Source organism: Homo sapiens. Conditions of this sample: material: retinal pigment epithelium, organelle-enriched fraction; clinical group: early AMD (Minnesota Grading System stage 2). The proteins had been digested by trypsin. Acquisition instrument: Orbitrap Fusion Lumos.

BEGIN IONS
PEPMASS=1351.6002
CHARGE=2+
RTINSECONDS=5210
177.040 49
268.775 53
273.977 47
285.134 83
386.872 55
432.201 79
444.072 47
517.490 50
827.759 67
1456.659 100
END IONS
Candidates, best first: {"FHFQGPC[Carbamidomethyl]GTTLPEALAC[Carbamidomethyl]HENETVS": "tentative"}
Measured neutral mass: 2701.186 Da
Assignments:
- 1456.659: y13
- 285.134: b2
- 432.201: b3